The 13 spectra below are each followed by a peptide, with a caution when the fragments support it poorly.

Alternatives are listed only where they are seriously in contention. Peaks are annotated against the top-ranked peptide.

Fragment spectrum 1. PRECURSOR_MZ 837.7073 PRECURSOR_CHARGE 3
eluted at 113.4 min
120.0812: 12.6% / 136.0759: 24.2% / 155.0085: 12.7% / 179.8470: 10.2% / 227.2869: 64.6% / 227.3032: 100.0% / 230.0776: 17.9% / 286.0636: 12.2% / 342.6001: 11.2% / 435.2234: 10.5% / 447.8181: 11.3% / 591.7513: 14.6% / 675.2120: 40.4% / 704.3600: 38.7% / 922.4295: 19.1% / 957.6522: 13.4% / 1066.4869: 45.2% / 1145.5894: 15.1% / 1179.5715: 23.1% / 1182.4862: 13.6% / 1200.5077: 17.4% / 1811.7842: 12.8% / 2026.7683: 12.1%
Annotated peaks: [(704.3600, "y6"), (922.4295, "y8"), (1066.4869, "y10"), (1179.5715, "y11"), (1200.5077, "b10"), (1182.4862, "b10-18"), (591.7513, "b10-18^2")]
Putative peptide: EEMLHMDINSMIGSSMPLGMMR via the M+1 peak (prob. 60%); other (prob. 40%)

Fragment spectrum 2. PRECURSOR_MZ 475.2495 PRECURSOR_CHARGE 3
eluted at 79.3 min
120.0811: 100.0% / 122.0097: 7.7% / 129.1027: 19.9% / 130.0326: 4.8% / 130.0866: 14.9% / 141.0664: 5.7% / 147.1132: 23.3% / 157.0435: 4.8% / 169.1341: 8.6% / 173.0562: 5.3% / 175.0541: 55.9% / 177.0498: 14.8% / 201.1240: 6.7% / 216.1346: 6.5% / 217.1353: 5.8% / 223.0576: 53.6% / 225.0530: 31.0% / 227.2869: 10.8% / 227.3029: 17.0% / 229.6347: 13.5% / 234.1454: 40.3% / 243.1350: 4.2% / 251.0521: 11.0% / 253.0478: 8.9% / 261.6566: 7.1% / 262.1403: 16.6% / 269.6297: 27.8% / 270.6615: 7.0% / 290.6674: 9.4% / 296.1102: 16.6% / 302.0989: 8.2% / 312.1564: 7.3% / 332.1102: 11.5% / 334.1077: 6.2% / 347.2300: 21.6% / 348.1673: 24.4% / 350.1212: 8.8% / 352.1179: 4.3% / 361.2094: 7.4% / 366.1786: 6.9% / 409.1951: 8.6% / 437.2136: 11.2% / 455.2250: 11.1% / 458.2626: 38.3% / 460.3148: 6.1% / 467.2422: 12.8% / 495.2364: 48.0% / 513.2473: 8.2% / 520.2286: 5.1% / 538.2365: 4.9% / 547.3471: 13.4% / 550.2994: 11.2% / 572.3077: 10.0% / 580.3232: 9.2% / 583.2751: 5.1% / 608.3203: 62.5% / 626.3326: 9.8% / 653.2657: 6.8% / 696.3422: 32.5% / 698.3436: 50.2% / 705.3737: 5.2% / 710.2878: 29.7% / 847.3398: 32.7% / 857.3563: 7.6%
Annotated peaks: no ion series assigned
Putative peptide: unknown

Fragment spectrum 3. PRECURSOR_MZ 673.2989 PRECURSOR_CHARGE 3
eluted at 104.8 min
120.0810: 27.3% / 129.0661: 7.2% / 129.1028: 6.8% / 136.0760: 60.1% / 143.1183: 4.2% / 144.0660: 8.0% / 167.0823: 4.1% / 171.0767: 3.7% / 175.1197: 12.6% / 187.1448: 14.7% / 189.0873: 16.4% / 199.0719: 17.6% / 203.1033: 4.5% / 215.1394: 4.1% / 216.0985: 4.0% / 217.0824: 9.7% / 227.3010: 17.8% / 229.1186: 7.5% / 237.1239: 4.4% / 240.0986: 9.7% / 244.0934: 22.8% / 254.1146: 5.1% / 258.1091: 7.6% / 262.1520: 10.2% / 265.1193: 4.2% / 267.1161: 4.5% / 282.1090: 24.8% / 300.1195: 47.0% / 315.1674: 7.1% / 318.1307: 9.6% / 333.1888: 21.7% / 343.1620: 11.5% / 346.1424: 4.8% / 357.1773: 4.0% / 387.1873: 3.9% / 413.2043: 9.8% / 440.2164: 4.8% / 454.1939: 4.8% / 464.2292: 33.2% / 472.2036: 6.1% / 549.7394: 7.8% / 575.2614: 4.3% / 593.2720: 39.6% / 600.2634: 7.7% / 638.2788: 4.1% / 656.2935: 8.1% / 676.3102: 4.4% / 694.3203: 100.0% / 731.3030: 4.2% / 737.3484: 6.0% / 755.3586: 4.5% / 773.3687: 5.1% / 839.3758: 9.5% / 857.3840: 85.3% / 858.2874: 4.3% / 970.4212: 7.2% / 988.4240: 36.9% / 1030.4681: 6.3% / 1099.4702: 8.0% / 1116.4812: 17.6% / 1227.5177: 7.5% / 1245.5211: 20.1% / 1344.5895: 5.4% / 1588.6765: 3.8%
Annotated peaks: [(175.1197, "y1"), (262.1520, "y2"), (333.1888, "y3"), (464.2292, "y4"), (593.2720, "y5"), (694.3203, "y6"), (857.3840, "y7"), (988.4240, "y8"), (1116.4812, "y9"), (1245.5211, "y10"), (1344.5895, "y11"), (217.0824, "b2"), (318.1307, "b3"), (773.3687, "b8"), (1030.4681, "b10"), (575.2614, "y5-18"), (676.3102, "y6-18"), (839.3758, "y7-18"), (970.4212, "y8-18"), (549.7394, "y9-18^2"), (1227.5177, "y10-18"), (199.0719, "b2-18"), (300.1195, "b3-18"), (413.2043, "b4-18"), (656.2935, "b7-18"), (755.3586, "b8-18"), (189.0873, "a2"), (129.0661, "int GA"), (187.1448, "int TL-28"), (203.1033, "int TT"), (215.1394, "int TL"), (229.1186, "int LN[+0.9840]"), (237.1239, "int YT-28"), (240.0986, "int EQ-18"), (244.0934, "int N[+0.9840]GA"), (258.1091, "int EQ"), (265.1193, "int YT"), (343.1620, "int N[+0.9840]GAV"), (357.1773, "int VEQ"), (387.1873, "int TLN[+0.9840]G"), (136.0760, "Y immonium")]
Putative peptide: DTTLN[+0.9840]GAVEQMYTEMASR (prob. 95%)
Molecular formula: C82H132N22O33S2
Calculated monoisotopic mass: 2016.8769 Da
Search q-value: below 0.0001

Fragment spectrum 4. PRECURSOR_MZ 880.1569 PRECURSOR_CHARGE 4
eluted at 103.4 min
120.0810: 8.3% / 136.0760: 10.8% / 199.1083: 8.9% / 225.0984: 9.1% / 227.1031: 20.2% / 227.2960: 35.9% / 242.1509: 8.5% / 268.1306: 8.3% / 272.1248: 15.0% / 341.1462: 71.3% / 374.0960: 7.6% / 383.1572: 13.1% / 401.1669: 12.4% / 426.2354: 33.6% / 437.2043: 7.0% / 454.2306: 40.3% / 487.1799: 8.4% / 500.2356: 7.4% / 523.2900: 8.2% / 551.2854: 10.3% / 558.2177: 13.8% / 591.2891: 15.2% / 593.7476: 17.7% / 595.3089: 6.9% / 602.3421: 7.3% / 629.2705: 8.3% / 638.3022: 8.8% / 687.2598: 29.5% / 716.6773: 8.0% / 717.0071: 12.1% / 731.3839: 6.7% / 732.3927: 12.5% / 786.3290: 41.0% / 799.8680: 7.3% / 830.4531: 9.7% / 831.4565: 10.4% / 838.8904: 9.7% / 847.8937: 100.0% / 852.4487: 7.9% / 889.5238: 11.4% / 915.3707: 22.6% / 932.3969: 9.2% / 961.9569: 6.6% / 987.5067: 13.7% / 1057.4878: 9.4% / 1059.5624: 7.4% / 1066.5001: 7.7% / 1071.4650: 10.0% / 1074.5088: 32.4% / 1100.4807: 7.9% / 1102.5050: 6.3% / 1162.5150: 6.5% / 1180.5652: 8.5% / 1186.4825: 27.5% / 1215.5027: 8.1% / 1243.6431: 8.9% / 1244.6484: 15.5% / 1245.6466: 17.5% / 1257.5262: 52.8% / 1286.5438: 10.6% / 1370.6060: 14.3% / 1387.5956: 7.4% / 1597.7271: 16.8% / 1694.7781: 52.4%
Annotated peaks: no ion series assigned
Putative peptide: no confident match

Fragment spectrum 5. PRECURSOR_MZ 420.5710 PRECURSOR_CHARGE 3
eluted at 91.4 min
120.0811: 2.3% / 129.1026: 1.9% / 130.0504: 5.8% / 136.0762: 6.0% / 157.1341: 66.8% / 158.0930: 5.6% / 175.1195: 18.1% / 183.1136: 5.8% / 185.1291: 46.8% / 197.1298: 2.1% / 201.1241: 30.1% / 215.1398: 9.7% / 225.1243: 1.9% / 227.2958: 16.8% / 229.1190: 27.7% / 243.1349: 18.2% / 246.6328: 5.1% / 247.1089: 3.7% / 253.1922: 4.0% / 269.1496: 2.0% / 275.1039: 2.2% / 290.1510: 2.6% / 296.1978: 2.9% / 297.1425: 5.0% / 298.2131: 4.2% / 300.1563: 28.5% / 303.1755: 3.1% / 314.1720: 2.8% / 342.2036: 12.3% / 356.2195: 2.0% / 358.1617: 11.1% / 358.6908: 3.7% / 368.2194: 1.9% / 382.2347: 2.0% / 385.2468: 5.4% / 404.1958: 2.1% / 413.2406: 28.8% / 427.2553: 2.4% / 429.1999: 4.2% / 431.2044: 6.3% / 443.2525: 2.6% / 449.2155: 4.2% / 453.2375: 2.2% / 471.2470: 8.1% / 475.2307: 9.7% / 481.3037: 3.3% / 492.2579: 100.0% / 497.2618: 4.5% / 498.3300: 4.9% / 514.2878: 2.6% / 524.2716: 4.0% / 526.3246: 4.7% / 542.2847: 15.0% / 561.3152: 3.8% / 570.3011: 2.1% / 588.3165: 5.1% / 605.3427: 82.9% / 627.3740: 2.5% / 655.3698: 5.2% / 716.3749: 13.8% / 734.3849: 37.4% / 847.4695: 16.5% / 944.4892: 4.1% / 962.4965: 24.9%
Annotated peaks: [(175.1195, "y1"), (492.2579, "y4"), (246.6328, "y4^2"), (605.3427, "y5"), (303.1755, "y5^2"), (734.3849, "y6"), (847.4695, "y7"), (962.4965, "y8"), (185.1291, "b2"), (298.2131, "b3"), (413.2406, "b4"), (526.3246, "b5"), (655.3698, "b6"), (158.0930, "y1-17"), (404.1958, "y3-17"), (475.2307, "y4-17"), (588.3165, "y5-17"), (716.3749, "y6-18"), (358.6908, "y6-18^2"), (944.4892, "y8-18"), (157.1341, "a2"), (385.2468, "a4"), (498.3300, "a5"), (627.3740, "a6"), (201.1241, "int LD-28"), (215.1398, "int LE-28"), (225.1243, "int LE-18"), (229.1190, "int LD"), (243.1349, "int LE"), (247.1089, "int T[-18.0106]Y"), (300.1563, "int ALD"), (314.1720, "int EIA"), (342.2036, "int LDL"), (356.2195, "int LEI"), (358.1617, "int DLE"), (427.2553, "int LEIA"), (471.2470, "int LDLE"), (136.0762, "Y immonium")]
Putative peptide: LALDLEIAT[-18.0106]YR (prob. 45%); LALDIEIAT[-18.0106]YR (prob. 45%)
Mass alone cannot separate the I and L versions.

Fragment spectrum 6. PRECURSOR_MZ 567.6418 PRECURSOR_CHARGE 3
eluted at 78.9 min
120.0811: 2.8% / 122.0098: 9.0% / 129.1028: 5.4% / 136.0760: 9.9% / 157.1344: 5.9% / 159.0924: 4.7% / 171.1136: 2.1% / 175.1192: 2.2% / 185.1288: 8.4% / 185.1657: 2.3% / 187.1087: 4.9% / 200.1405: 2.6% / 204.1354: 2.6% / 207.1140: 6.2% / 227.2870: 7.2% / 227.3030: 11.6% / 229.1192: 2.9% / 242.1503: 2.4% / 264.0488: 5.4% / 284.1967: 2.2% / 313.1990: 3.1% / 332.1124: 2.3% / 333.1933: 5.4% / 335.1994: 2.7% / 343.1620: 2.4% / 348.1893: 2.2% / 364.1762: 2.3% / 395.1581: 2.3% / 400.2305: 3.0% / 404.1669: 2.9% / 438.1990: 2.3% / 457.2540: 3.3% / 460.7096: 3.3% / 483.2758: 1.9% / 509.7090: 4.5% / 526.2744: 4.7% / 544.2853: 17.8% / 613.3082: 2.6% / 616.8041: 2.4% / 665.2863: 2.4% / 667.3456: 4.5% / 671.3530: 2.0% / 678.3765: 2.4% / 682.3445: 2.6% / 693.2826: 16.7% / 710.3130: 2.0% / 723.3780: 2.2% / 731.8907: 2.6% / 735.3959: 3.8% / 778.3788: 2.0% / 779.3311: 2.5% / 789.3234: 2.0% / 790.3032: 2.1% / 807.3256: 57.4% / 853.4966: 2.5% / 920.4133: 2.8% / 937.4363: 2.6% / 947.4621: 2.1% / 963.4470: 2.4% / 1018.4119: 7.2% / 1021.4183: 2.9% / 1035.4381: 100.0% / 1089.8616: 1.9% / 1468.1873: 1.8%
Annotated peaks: no ion series assigned
Putative peptide: no reliable match

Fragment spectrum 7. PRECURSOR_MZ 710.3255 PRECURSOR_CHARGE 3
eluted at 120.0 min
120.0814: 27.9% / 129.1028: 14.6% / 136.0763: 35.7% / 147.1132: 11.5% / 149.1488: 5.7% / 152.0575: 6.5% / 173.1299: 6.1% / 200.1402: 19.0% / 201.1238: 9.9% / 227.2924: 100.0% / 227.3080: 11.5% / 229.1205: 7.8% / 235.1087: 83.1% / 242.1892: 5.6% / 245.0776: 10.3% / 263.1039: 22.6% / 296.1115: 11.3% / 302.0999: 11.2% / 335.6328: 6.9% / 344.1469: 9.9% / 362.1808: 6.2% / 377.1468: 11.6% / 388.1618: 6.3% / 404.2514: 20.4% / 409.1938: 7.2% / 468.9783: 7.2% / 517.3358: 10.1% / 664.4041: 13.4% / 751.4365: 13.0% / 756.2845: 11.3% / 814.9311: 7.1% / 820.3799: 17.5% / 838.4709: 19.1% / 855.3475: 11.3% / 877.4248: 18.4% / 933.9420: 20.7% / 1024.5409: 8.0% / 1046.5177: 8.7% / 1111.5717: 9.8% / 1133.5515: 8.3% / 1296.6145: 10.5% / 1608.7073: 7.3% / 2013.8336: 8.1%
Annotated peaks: [(147.1132, "y1"), (404.2514, "y4"), (517.3358, "y5"), (664.4041, "y6"), (751.4365, "y7"), (838.4709, "y8"), (1024.5409, "y10"), (1111.5717, "y11"), (820.3799, "y15^2"), (933.9420, "y17^2"), (263.1039, "b2"), (377.1468, "b3"), (756.2845, "b6"), (855.3475, "b7"), (129.1028, "y1-18"), (242.1892, "y2-18"), (235.1087, "a2"), (173.1299, "int SL-28"), (201.1238, "int SL"), (229.1205, "int EV"), (120.0814, "F immonium"), (136.0763, "Y immonium")]
Putative peptide: DFNIDEVYSGESSFIGSLK + a sodium ion in place of a proton (+21.982 Da) (site open) (prob. 90%)

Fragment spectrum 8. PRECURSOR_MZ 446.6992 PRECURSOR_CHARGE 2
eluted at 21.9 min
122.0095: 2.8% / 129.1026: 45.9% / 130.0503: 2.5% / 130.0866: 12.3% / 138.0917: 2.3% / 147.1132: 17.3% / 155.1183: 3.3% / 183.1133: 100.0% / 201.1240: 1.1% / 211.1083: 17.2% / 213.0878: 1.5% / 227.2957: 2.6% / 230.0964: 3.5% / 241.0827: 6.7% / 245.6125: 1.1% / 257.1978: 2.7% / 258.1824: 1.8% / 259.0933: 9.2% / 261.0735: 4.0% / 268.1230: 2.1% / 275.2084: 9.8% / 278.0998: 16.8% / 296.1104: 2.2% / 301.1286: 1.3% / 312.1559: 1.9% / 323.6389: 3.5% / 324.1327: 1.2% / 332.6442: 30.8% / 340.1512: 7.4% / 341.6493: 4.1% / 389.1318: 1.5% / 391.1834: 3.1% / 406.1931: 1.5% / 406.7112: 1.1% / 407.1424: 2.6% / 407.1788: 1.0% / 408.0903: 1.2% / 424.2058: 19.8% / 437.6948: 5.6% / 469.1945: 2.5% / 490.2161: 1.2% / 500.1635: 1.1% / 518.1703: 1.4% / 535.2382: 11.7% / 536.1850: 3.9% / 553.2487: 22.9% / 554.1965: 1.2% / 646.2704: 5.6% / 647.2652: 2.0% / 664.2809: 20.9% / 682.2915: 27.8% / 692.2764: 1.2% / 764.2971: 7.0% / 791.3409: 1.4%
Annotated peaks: no ion series assigned
Putative peptide: not identified

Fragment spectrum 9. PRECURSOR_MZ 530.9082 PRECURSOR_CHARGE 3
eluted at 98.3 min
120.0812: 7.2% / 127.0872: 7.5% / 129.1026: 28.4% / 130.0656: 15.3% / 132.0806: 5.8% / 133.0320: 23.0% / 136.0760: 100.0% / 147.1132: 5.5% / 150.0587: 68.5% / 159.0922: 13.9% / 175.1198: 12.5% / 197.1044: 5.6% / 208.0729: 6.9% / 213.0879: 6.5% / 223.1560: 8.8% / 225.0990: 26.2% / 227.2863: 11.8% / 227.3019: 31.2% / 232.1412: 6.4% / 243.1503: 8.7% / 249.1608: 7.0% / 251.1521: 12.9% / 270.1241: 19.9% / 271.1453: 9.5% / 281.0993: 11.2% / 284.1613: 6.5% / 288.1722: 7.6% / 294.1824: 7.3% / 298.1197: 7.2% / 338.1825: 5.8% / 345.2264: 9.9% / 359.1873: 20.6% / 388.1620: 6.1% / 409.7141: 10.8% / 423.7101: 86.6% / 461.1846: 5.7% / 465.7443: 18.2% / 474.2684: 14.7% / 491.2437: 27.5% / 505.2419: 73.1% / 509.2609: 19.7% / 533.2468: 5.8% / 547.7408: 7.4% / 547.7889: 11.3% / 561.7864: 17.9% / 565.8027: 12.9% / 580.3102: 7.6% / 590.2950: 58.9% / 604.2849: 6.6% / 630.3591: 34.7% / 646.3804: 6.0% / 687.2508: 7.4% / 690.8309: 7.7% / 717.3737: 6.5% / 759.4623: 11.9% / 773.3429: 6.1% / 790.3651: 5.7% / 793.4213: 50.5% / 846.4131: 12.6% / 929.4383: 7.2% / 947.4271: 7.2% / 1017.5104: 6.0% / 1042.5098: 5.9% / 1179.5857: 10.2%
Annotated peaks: [(150.0587, "y1"), (281.0993, "y2"), (251.1521, "b2"), (580.3102, "b5"), (717.3737, "b6"), (359.1873, "b6^2"), (846.4131, "b7"), (423.7101, "b7^2"), (505.2419, "b8^2"), (561.7864, "b9^2"), (1179.5857, "b10"), (590.2950, "b10^2"), (223.1560, "a2"), (338.1825, "a3"), (136.0760, "Y immonium")]
Putative peptide: HLDTLHEYLGMMM (prob. 99%)
Molecular formula: C69H107N17O20S3
Calculated monoisotopic mass: 1589.7040 Da
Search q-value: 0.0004
Species: Arabidopsis thaliana
Specificity: one end was not made by the enzyme

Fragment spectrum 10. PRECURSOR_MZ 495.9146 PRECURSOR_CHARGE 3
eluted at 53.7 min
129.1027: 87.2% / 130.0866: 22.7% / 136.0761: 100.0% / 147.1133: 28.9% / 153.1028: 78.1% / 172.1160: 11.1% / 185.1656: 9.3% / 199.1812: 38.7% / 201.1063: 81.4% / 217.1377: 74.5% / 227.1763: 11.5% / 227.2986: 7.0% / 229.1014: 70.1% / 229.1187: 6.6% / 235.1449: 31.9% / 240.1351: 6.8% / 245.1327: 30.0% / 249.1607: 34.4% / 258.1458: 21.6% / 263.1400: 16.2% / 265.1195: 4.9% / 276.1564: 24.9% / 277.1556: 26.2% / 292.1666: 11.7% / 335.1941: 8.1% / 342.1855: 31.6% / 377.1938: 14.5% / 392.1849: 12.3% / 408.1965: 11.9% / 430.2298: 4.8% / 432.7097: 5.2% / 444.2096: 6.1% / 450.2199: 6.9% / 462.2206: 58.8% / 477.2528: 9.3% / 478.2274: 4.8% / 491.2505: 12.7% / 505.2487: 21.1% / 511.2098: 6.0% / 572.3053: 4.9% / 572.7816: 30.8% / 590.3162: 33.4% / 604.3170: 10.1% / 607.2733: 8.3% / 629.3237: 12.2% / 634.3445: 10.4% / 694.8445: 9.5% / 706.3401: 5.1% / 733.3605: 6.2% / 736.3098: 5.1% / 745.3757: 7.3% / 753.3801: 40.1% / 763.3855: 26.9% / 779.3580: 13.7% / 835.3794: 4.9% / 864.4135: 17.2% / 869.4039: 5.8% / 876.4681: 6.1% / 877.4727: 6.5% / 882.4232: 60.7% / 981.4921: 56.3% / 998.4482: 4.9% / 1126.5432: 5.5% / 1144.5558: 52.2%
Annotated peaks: [(147.1133, "y1"), (276.1564, "y2"), (462.2206, "y4"), (590.3162, "y5"), (753.3801, "y6"), (377.1938, "y6^2"), (882.4232, "y7"), (981.4921, "y8"), (491.2505, "y8^2"), (1144.5558, "y9"), (572.7816, "y9^2"), (629.3237, "y10^2"), (694.8445, "y11^2"), (229.1014, "b2"), (342.1855, "b3"), (505.2487, "b4"), (604.3170, "b5"), (733.3605, "b6"), (129.1027, "y1-18"), (130.0866, "y1-17"), (258.1458, "y2-18"), (444.2096, "y4-18"), (572.3053, "y5-18"), (864.4135, "y7-18"), (432.7097, "y7-18^2"), (1126.5432, "y9-18"), (201.1063, "a2"), (477.2528, "a4"), (217.1377, "int MI-28"), (229.1187, "int VE"), (235.1449, "int YV-28"), (245.1327, "int MI"), (249.1607, "int IY-28"), (263.1400, "int YV"), (277.1556, "int IY"), (292.1666, "int YK"), (392.1849, "int YVE"), (408.1965, "int MIY"), (478.2274, "int EYKG"), (136.0761, "Y immonium")]
Putative peptide: PMIYVEYKGEEK (prob. 99%)
Molecular formula: C68H104N14O21S
Calculated monoisotopic mass: 1484.7221 Da
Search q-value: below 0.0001

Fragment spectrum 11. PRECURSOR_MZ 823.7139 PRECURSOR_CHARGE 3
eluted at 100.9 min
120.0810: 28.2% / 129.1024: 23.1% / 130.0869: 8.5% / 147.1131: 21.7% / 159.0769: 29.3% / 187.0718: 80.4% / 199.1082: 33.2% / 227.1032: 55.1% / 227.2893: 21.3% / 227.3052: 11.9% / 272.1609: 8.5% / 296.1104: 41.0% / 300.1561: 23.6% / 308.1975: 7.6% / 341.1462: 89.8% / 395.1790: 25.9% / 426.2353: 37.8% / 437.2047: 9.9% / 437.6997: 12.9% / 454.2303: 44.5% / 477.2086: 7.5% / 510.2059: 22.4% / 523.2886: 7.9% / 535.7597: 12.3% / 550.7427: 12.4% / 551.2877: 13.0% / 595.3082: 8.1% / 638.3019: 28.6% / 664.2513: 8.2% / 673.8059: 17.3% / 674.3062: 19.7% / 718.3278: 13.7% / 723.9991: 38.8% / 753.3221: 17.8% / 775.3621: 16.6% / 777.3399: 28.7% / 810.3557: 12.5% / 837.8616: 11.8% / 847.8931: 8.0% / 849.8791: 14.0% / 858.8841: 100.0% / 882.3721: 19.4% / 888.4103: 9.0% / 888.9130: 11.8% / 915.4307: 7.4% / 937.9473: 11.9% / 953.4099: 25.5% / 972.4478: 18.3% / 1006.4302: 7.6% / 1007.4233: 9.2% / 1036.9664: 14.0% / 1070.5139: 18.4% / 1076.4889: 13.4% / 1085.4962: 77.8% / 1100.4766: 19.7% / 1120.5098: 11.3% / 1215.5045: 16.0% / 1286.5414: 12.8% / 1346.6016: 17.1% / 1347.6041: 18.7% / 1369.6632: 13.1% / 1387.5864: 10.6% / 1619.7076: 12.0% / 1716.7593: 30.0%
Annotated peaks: no ion series assigned
Putative peptide: unknown

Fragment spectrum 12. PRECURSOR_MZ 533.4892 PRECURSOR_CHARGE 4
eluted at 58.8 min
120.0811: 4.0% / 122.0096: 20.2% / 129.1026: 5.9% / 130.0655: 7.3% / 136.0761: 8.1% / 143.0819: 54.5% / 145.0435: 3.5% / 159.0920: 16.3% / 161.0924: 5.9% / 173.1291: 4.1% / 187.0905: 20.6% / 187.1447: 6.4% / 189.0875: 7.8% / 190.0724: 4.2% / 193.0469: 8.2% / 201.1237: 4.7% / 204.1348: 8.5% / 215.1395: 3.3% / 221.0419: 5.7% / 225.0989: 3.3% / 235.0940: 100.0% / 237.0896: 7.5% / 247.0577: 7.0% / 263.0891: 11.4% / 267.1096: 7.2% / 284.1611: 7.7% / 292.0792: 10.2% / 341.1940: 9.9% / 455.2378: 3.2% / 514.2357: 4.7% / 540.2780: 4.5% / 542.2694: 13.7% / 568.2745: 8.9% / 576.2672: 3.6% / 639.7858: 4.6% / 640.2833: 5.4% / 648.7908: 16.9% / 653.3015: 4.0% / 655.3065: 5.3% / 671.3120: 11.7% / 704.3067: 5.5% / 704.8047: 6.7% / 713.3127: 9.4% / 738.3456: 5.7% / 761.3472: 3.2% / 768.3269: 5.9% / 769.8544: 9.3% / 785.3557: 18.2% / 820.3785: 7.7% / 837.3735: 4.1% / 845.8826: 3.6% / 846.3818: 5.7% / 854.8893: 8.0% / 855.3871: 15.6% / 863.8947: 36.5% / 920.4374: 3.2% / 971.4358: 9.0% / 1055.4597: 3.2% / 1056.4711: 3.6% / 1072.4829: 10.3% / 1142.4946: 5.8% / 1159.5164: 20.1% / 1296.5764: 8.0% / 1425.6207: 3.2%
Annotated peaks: [(204.1348, "y2"), (341.1940, "y3"), (455.2378, "y4"), (542.2694, "y5"), (671.3120, "y6"), (785.3557, "y7"), (971.4358, "y8"), (1072.4829, "y9"), (1159.5164, "y10"), (1296.5764, "y11"), (648.7908, "y11^2"), (1425.6207, "y12"), (713.3127, "y12^2"), (769.8544, "y13^2"), (820.3785, "y14^2"), (863.8947, "y15^2"), (576.2672, "y15^3"), (920.4374, "y16^2"), (143.0819, "b2"), (292.0792, "b3"), (129.1026, "y1-18"), (653.3015, "y6-18"), (768.3269, "y7-17"), (1055.4597, "y9-17"), (639.7858, "y11-18^2"), (640.2833, "y11-17^2"), (704.3067, "y12-18^2"), (704.8047, "y12-17^2"), (761.3472, "y13-17^2"), (854.8893, "y15-18^2"), (855.3871, "y15-17^2"), (1142.4946, "b11-18"), (161.0924, "int ST-28"), (173.1291, "int IS-28"), (187.1447, "int TI-28"), (189.0875, "int ST"), (193.0469, "int AC[+45.9877]-28"), (201.1237, "int IS"), (215.1395, "int TI"), (221.0419, "int AC[+45.9877]"), (225.0989, "int HS"), (235.0940, "int C[+45.9877]I-28"), (263.0891, "int C[+45.9877]I"), (267.1096, "int EH"), (159.0920, "W immonium"), (1056.4711, "y9-17 13C")]
Putative peptide: AAC[+45.9877]ISTIEHSTWNESNHGK (prob. 99%)
Molecular formula: C88H135N27O31S2
Calculated monoisotopic mass: 2129.9259 Da
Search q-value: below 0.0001
Specificity: one end was not made by the enzyme

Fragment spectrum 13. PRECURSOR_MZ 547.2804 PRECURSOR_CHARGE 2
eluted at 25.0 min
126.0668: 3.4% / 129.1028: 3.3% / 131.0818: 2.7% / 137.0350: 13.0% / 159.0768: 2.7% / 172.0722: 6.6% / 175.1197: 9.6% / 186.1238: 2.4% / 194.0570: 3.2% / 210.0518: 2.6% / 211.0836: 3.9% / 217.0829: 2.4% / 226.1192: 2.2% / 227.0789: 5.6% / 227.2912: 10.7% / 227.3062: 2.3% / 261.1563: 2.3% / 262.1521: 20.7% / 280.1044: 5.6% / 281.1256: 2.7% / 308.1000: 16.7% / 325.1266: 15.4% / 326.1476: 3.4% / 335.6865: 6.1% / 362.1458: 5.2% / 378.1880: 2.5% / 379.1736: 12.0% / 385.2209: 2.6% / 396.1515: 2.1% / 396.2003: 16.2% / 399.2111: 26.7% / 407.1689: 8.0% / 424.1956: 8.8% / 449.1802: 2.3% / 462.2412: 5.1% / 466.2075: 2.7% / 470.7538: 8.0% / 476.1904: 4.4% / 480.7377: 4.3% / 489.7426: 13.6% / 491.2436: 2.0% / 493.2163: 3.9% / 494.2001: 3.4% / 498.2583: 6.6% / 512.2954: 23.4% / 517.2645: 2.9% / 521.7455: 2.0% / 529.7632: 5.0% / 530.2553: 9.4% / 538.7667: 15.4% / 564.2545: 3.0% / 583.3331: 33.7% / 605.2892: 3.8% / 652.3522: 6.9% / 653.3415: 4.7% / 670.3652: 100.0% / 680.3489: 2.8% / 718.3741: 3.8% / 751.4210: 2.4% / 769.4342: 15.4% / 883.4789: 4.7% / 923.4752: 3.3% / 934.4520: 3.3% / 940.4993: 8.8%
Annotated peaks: [(175.1197, "y1"), (262.1521, "y2"), (399.2111, "y3"), (512.2954, "y4"), (583.3331, "y5"), (670.3652, "y6"), (335.6865, "y6^2"), (769.4342, "y7"), (385.2209, "y7^2"), (883.4789, "y8"), (940.4993, "y9"), (470.7538, "y9^2"), (211.0836, "b2"), (325.1266, "b3"), (424.1956, "b4"), (652.3522, "y6-18"), (653.3415, "y6-17"), (751.4210, "y7-18"), (923.4752, "y9-17"), (462.2412, "y9-17^2"), (308.1000, "b3-17"), (407.1689, "b4-17"), (493.2163, "b5-18"), (494.2001, "b5-17"), (564.2545, "b6-18"), (126.0668, "a1"), (396.2003, "a4"), (538.7667, "prec-17^2"), (131.0818, "int SA-28"), (159.0768, "int SA"), (172.0722, "int GN")]
Putative peptide: H[+15.9949]GNVSALHSR (prob. 90%)
Molecular formula: C44H72N18O15
Calculated monoisotopic mass: 1092.5425 Da
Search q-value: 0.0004

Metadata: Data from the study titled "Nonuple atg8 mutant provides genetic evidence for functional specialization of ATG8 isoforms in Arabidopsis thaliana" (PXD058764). The sample was obtained from Arabidopsis thaliana. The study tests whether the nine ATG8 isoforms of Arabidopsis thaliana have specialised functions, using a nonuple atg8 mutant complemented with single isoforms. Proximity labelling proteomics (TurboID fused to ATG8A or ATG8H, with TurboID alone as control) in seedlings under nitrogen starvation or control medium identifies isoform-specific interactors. Conditions of this sample: strain: Col-0; material: seedlings, 7-day-old; extract: streptavidin pull-down of biotinylated proteins, on-bead trypsin digest. Digestion protease: trypsin. Fragmentation by HCD; spectra measured on Orbitrap Exploris 480.